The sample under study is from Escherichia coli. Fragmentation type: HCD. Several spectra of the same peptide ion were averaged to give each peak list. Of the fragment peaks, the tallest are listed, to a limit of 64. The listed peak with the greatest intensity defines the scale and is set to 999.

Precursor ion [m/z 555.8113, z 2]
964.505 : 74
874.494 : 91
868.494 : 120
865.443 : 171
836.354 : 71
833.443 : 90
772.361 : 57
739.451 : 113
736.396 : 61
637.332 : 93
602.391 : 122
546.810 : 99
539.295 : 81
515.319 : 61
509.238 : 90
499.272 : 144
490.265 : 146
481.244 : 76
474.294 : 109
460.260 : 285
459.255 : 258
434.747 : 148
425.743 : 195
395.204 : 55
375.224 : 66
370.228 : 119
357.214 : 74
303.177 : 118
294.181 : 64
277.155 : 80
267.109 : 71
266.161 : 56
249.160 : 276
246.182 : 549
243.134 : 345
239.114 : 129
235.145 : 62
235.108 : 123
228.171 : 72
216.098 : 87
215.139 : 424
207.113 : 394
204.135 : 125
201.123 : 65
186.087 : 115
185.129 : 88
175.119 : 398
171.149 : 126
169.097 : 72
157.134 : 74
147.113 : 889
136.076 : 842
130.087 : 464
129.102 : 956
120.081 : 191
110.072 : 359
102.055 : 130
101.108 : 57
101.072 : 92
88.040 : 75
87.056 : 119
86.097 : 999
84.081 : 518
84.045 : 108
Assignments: y1 +K = 147.113 | y2 +V = 246.182 | y3 +E = 375.224 | y4 +V = 474.294 | y5 +K = 602.391 | y6 +H = 739.451 | y6^2 = 370.228 | y7 +E = 868.494 | y7^2 = 434.747 | y8^2 +E = 499.272 | b2 +LE = 243.134 | b4 +EH = 509.238 | b5 +K = 637.332 | b6 +V = 736.396 | b7 +E = 865.443 | b8 +V = 964.505 | y1-H2O = 129.102 | y1-NH3 = 130.087 | y2-H2O = 228.171 | y3-H2O = 357.214 | y7-H2O^2 = 425.743 | y8-H2O^2 = 490.265 | a2 = 215.139 | a4 = 481.244 | p-H2O^2 = 546.810 | int EH-CO = 239.114 | int HK = 266.161 | int EH = 267.109 | int EHK = 395.204 | imm E-H2O = 84.045 | imm K-NH3 = 84.081 | imm L/I = 86.097 | imm K = 101.108 | imm E = 102.055 | imm H = 110.072
Likeliest peptide: LEEHKVEVK
Reliability: very high
Chemical formula: C49H83N13O16 | Calculated mass: 1109.6081 Da | Intensity explained: 64% | Bonds covered: 8 of 8 | Source protein: Glucokinase (glk, P0A6V8) | Position in protein: 49-57 | Taxon: Escherichia coli | Stretches of unproven order: none